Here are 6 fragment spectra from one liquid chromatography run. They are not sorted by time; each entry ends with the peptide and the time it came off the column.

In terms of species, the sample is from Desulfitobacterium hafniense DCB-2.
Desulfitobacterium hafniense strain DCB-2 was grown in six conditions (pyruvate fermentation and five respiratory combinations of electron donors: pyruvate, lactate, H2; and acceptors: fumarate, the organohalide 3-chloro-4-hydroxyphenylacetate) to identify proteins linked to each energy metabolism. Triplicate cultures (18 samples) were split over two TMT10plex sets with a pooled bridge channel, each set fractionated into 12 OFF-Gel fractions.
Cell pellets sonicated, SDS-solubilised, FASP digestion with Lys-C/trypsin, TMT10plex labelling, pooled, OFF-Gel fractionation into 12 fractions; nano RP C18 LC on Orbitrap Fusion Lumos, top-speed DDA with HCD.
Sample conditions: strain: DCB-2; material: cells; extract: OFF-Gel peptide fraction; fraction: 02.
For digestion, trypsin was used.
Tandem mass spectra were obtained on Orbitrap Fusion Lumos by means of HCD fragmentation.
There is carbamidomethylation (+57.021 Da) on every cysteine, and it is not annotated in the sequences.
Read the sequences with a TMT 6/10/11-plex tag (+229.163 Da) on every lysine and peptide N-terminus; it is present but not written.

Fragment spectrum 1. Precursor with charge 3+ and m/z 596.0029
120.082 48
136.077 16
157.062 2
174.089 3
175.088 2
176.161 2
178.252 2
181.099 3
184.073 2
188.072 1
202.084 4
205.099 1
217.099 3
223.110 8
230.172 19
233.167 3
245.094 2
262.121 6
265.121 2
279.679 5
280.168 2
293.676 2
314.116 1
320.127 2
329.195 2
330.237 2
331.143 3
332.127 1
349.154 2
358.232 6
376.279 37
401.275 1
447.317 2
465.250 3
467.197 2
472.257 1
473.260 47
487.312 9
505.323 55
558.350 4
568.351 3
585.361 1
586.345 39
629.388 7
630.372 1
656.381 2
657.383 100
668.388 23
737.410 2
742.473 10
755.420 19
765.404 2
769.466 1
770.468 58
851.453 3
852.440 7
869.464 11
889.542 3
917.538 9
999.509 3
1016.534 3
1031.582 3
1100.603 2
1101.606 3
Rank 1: QDIALFNSYEK (confidence 99%)
What each peak is:
120.082 48 F immonium
136.077 16 Y immonium
157.062 2 n/a
174.089 3 int(NS-CO)
175.088 2 n/a
176.161 2 n/a
178.252 2 n/a
181.099 3 n/a
184.073 2 int(NS-H2O)
188.072 1 n/a
202.084 4 int(NS)
205.099 1 n/a
217.099 3 n/a
223.110 8 n/a
230.172 19 whole tag
233.167 3 n/a
245.094 2 n/a
262.121 6 int(FN)
265.121 2 n/a
279.679 5 n/a
280.168 2 n/a
293.676 2 n/a
314.116 1 n/a
320.127 2 n/a
329.195 2 n/a
330.237 2 a_1
331.143 3 int(FNS-H2O)
332.127 1 n/a
349.154 2 int(FNS)
358.232 6 b_1
376.279 37 y_1
401.275 1 n/a
447.317 2 n/a
465.250 3 n/a
467.197 2 n/a
472.257 1 n/a
473.260 47 b_2
487.312 9 y_2-H2O
505.323 55 y_2
558.350 4 a_3
568.351 3 n/a
585.361 1 n/a
586.345 39 b_3
629.388 7 a_4
630.372 1 n/a
656.381 2 n/a
657.383 100 b_4
668.388 23 y_3
737.410 2 y_4-H2O
742.473 10 a_5
755.420 19 y_4
765.404 2 n/a
769.466 1 n/a
770.468 58 b_5
851.453 3 y_5-H2O
852.440 7 y_5-NH3
869.464 11 y_5
889.542 3 a_6
917.538 9 b_6
999.509 3 y_6-NH3
1016.534 3 y_6
1031.582 3 b_7
1100.603 2 b_8-H2O
1101.606 3 b_8-H2O 13C
Retention time: 93.9 min

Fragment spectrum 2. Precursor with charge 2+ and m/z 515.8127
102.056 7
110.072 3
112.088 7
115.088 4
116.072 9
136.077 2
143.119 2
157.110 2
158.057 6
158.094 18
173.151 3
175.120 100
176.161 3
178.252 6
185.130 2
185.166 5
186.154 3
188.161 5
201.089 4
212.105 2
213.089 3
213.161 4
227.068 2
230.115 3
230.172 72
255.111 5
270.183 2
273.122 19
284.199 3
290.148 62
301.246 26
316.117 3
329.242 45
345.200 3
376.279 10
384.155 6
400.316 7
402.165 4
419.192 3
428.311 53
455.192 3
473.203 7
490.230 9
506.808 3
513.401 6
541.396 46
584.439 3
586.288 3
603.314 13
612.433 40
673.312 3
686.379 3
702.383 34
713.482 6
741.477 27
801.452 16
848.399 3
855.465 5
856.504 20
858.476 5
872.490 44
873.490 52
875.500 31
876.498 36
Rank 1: VVIAEDR (confidence 99%)
What each peak is:
102.056 7 E immonium
110.072 3 n/a
112.088 7 R-NH3 immonium
115.088 4 n/a
116.072 9 n/a
136.077 2 n/a
143.119 2 n/a
157.110 2 y_1-H2O
158.057 6 n/a
158.094 18 y_1-NH3
173.151 3 n/a
175.120 100 y_1
176.161 3 n/a
178.252 6 n/a
185.130 2 int(IA)
185.166 5 int(VI-CO)
186.154 3 n/a
188.161 5 n/a
201.089 4 int(AE)
212.105 2 n/a
213.089 3 n/a
213.161 4 int(VI)
227.068 2 n/a
230.115 3 n/a
230.172 72 whole tag
255.111 5 n/a
270.183 2 n/a
273.122 19 y_2-NH3
284.199 3 int(VIA)
290.148 62 y_2
301.246 26 a_1
316.117 3 int(AED)
329.242 45 b_1
345.200 3 n/a
376.279 10 n/a
384.155 6 n/a
400.316 7 a_2
402.165 4 y_3-NH3
419.192 3 y_3
428.311 53 b_2
455.192 3 n/a
473.203 7 y_4-NH3
490.230 9 y_4
506.808 3 parent-H2O++
513.401 6 a_3
541.396 46 b_3
584.439 3 a_4
586.288 3 y_5-NH3
603.314 13 y_5
612.433 40 b_4
673.312 3 n/a
686.379 3 n/a
702.383 34 y_6
713.482 6 a_5
741.477 27 b_5
801.452 16 n/a
848.399 3 n/a
855.465 5 n/a
856.504 20 b_6
858.476 5 n/a
872.490 44 n/a
873.490 52 n/a
875.500 31 n/a
876.498 36 n/a
Retention time: 65.6 min

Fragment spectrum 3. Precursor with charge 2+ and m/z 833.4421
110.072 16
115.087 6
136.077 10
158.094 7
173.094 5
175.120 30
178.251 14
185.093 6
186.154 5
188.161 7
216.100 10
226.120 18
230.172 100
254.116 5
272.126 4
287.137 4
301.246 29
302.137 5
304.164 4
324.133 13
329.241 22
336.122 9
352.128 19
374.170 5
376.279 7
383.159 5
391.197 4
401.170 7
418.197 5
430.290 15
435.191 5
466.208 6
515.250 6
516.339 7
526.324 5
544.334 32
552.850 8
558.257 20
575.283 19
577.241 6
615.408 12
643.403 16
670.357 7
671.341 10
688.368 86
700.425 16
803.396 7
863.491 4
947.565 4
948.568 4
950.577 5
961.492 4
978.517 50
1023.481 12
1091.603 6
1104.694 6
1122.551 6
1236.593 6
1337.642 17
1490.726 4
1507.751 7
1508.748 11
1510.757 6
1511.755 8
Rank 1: VTNVGYDLPSSER (confidence 99%)
What each peak is:
110.072 16 n/a
115.087 6 n/a
136.077 10 Y immonium
158.094 7 y_1-NH3
173.094 5 n/a
175.120 30 y_1
178.251 14 n/a
185.093 6 int(PS)
186.154 5 n/a
188.161 7 n/a
216.100 10 int(TN)
226.120 18 n/a
230.172 100 whole tag
254.116 5 int(PSS-H2O)
272.126 4 int(PSS)
287.137 4 y_2-NH3
301.246 29 a_1
302.137 5 n/a
304.164 4 y_2
324.133 13 n/a
329.241 22 b_1
336.122 9 int(GYD)
352.128 19 n/a
374.170 5 y_3-NH3
376.279 7 n/a
383.159 5 n/a
391.197 4 y_3
401.170 7 int(PSSE)
418.197 5 n/a
430.290 15 b_2
435.191 5 int(VGYD)
466.208 6 n/a
515.250 6 n/a
516.339 7 a_3
526.324 5 b_3-H2O
544.334 32 b_3
552.850 8 n/a
558.257 20 y_5-NH3
575.283 19 y_5
577.241 6 n/a
615.408 12 a_4
643.403 16 b_4
670.357 7 y_6-H2O
671.341 10 y_6-NH3
688.368 86 y_6
700.425 16 b_5
803.396 7 y_7
863.491 4 b_6
947.565 4 n/a
948.568 4 n/a
950.577 5 n/a
961.492 4 b_7-NH3
978.517 50 b_7
1023.481 12 y_9
1091.603 6 b_8
1104.694 6 n/a
1122.551 6 y_10
1236.593 6 y_11
1337.642 17 y_12
1490.726 4 n/a
1507.751 7 n/a
1508.748 11 n/a
1510.757 6 n/a
1511.755 8 n/a
Retention time: 76.8 min

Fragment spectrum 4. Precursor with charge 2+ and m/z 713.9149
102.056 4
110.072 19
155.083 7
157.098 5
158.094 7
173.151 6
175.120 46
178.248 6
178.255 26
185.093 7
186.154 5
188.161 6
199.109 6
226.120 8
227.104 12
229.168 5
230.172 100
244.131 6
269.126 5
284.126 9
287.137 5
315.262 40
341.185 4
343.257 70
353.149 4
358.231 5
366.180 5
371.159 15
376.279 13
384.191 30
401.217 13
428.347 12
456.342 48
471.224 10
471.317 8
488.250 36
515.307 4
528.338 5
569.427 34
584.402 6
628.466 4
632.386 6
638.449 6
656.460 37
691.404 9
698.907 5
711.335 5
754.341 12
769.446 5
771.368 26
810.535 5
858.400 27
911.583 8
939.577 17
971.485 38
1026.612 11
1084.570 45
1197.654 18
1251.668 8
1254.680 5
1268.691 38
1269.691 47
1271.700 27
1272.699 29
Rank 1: LILSPGESPER (confidence 99%)
What each peak is:
102.056 4 E immonium
110.072 19 n/a
155.083 7 int(PG)
157.098 5 int(SP-CO)
158.094 7 y_1-NH3
173.151 6 n/a
175.120 46 y_1
178.248 6 n/a
178.255 26 n/a
185.093 7 int(SP)
186.154 5 n/a
188.161 6 n/a
199.109 6 int(PE-CO)
226.120 8 n/a
227.104 12 int(PE)
229.168 5 n/a
230.172 100 whole tag
244.131 6 n/a
269.126 5 n/a
284.126 9 int(PGE)
287.137 5 y_2-NH3
315.262 40 a_1
341.185 4 n/a
343.257 70 b_1
353.149 4 n/a
358.231 5 n/a
366.180 5 n/a
371.159 15 int(SPGE)
376.279 13 n/a
384.191 30 y_3-NH3
401.217 13 y_3
428.347 12 a_2
456.342 48 b_2
471.224 10 y_4-NH3
471.317 8 n/a
488.250 36 y_4
515.307 4 n/a
528.338 5 n/a
569.427 34 b_3
584.402 6 n/a
628.466 4 a_4
632.386 6 n/a
638.449 6 b_4-H2O
656.460 37 b_4
691.404 9 n/a
698.907 5 n/a
711.335 5 n/a
754.341 12 y_7-NH3
769.446 5 n/a
771.368 26 y_7
810.535 5 b_6
858.400 27 y_8
911.583 8 a_7
939.577 17 b_7
971.485 38 y_9
1026.612 11 b_8
1084.570 45 y_10
1197.654 18 n/a
1251.668 8 n/a
1254.680 5 n/a
1268.691 38 n/a
1269.691 47 n/a
1271.700 27 n/a
1272.699 29 n/a
Retention time: 83.1 min

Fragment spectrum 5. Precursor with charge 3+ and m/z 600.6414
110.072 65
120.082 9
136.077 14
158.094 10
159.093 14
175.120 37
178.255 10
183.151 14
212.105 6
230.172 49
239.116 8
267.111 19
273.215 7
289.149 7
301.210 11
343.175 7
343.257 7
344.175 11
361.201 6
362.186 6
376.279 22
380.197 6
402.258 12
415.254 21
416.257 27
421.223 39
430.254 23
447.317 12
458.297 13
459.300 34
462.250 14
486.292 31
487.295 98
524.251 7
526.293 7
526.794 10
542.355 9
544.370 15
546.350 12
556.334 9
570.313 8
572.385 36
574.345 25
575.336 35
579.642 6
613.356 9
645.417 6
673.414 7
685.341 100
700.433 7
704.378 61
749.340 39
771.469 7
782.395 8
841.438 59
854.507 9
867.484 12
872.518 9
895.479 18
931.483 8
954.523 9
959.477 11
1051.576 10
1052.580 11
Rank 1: AEM[Oxidation]GDPLHELTWR (confidence 99%)
What each peak is:
110.072 65 H immonium
120.082 9 n/a
136.077 14 n/a
158.094 10 y_1-NH3
159.093 14 W immonium
175.120 37 y_1
178.255 10 n/a
183.151 14 n/a
212.105 6 n/a
230.172 49 whole tag
239.116 8 n/a
267.111 19 n/a
273.215 7 a_1
289.149 7 n/a
301.210 11 b_1
343.175 7 n/a
343.257 7 n/a
344.175 11 y_2-NH3
361.201 6 y_2
362.186 6 int(LHE-H2O)
376.279 22 n/a
380.197 6 int(LHE)
402.258 12 a_2
415.254 21 n/a
416.257 27 n/a
421.223 39 y_6++
430.254 23 b_2
447.317 12 n/a
458.297 13 n/a
459.300 34 n/a
462.250 14 y_3
486.292 31 n/a
487.295 98 n/a
524.251 7 n/a
526.293 7 y_8++
526.794 10 n/a
542.355 9 n/a
544.370 15 n/a
546.350 12 n/a
556.334 9 n/a
570.313 8 b_4-CH4SO
572.385 36 n/a
574.345 25 n/a
575.336 35 y_4
579.642 6 n/a
613.356 9 n/a
645.417 6 n/a
673.414 7 n/a
685.341 100 b_5-CH4SO
700.433 7 n/a
704.378 61 y_5
749.340 39 b_5
771.469 7 n/a
782.395 8 b_6-CH4SO
841.438 59 y_6
854.507 9 n/a
867.484 12 n/a
872.518 9 n/a
895.479 18 b_7-CH4SO
931.483 8 a_7
954.523 9 y_7
959.477 11 b_7
1051.576 10 y_8
1052.580 11 y_8 13C
Retention time: 85.0 min

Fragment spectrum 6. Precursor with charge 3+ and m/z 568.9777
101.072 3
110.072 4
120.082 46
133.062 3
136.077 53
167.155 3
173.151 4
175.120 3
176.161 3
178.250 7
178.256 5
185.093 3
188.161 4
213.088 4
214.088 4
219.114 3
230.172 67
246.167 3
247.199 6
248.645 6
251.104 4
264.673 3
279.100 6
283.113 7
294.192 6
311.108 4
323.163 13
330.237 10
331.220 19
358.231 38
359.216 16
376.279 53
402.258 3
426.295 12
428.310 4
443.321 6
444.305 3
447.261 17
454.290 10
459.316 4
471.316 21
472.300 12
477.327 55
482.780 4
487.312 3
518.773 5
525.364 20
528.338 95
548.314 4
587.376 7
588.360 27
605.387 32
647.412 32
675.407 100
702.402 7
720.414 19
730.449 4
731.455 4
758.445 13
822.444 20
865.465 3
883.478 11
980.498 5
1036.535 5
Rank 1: QLGFM[Oxidation]YDQTK (confidence 99%)
What each peak is:
101.072 3 Q immonium
110.072 4 n/a
120.082 46 F immonium
133.062 3 n/a
136.077 53 Y immonium
167.155 3 n/a
173.151 4 n/a
175.120 3 n/a
176.161 3 n/a
178.250 7 n/a
178.256 5 n/a
185.093 3 n/a
188.161 4 n/a
213.088 4 n/a
214.088 4 n/a
219.114 3 n/a
230.172 67 whole tag
246.167 3 n/a
247.199 6 n/a
248.645 6 n/a
251.104 4 int(YD-CO)
264.673 3 n/a
279.100 6 int(YD)
283.113 7 int(M[Oxidation]Y-CO)
294.192 6 y_3-H2O++
311.108 4 int(M[Oxidation]Y)
323.163 13 n/a
330.237 10 a_1
331.220 19 n/a
358.231 38 b_1
359.216 16 n/a
376.279 53 y_1
402.258 3 n/a
426.295 12 n/a
428.310 4 n/a
443.321 6 a_2
444.305 3 n/a
447.261 17 n/a
454.290 10 b_2-NH3
459.316 4 y_2-H2O
471.316 21 b_2
472.300 12 n/a
477.327 55 y_2
482.780 4 n/a
487.312 3 n/a
518.773 5 n/a
525.364 20 n/a
528.338 95 b_3
548.314 4 n/a
587.376 7 y_3-H2O
588.360 27 y_3-NH3
605.387 32 y_3
647.412 32 a_4
675.407 100 b_4
702.402 7 y_4-H2O
720.414 19 y_4
730.449 4 n/a
731.455 4 n/a
758.445 13 b_5-CH4SO
822.444 20 b_5
865.465 3 y_5-H2O
883.478 11 y_5
980.498 5 n/a
1036.535 5 b_7-CH4SO
Retention time: 81.1 min